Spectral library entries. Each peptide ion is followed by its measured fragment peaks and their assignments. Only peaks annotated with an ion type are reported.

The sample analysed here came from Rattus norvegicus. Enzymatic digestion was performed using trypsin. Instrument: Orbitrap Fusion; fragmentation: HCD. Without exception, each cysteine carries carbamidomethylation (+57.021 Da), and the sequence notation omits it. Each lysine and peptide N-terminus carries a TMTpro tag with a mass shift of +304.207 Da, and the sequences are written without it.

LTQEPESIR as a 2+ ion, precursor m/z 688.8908
158.093 [12] <y1-NH3>
173.129 [16] <internal-SI-CO>
175.119 [62] <y1>
199.108 [2] <internal-EP-CO>
201.124 [6] <internal-SI>
212.104 [3] <internal-TQ-H2O>
227.103 [13] <internal-EP>
230.114 [9] <internal-TQ>
258.108 [2] <internal-QE>
271.177 [7] <y2-NH3>
288.204 [11] <y2>
296.125 [12] <internal-PES-H2O>
305.215 [12] <whole tag>
314.135 [17] <internal-PES>
357.225 [3] <y3-H2O>
358.209 [11] <y3-NH3>
359.156 [9] <internal-TQE>
375.236 [40] <y3>
390.304 [11] <a1>
418.299 [21] <b1>
427.220 [8] <internal-PESI>
501.337 [2] <b2-H2O>
519.347 [9] <b2>
584.305 [23] <y5-NH3>
601.332 [100] <y5>
619.412 [3] <a3>
629.394 [6] <b3-H2O>
647.406 [13] <b3>
730.374 [2] <y6>
748.452 [8] <a4>
759.422 [2] <b4-NH3>
776.449 [31] <b4>
858.430 [3] <y7>
959.480 [17] <y8>
Est. probability: 0.99

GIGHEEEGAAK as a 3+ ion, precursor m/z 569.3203
305.215 [67] <whole tag>
335.204 [51] <b4 2+>
399.725 [11] <b5 2+>
447.325 [9] <a2>
451.320 [53] <y1>
464.248 [26] <b6 2+>
475.322 [10] <b2>
522.359 [30] <y2>
532.343 [100] <b3>
557.280 [8] <b8 2+>
650.416 [14] <y4>
Est. probability: 0.99